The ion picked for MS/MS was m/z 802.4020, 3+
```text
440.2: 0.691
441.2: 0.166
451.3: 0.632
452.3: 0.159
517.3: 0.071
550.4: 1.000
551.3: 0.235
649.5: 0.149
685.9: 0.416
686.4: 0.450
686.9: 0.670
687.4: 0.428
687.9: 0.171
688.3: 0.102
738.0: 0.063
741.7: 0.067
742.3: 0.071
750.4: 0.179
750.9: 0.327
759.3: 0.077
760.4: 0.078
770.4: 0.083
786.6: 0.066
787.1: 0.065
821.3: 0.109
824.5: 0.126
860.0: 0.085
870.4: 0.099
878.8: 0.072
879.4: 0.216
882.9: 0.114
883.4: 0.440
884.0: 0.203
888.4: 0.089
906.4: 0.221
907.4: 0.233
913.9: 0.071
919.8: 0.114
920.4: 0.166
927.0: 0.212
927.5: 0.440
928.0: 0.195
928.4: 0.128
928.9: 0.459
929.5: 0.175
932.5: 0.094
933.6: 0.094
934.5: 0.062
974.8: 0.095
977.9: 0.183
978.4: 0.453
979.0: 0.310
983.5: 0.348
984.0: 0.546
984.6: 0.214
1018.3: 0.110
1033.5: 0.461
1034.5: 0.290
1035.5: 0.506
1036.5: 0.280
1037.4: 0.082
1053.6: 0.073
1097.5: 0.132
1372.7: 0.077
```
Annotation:
451.3 y1
452.3 y1 iso1
550.4 y2
551.3 y2 iso1
649.5 y3
685.9 y9++
742.3 b9-NH3
750.9 y10++
759.3 b9
878.8 b17++
888.4 b10-H2O
906.4 b10
928.9 b18++
978.4 b19++
1035.5 b11
1036.5 b11 iso1
Sequence: NSVTGGTAAFEPSVDYC[+57.0215]VVK[+304.2071] (confidence 90%)
PTMs: carbamidomethylation on C17 and a TMTpro tag on K20
Calculated monoisotopic mass: 2404.1905 Da
Precursor mass error: -2.6 ppm
Share of listed intensity explained: 35%
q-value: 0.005
From protein: Multifunctional protein CAD (CAD, P27708)
Species: Homo sapiens

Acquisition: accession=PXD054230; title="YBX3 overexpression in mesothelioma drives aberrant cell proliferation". The sample originates from Homo sapiens. Sample conditions: material: cultured cells; mixed conditions: mesothelioma patient-derived cell lines 7T, 8T, 13T and healthy primary control cells. The sample was digested using trypsin. Mass spectrometer: Orbitrap Fusion Lumos. Fragmentation method: CID. Fragment m/z values are accurate only to about 0.5.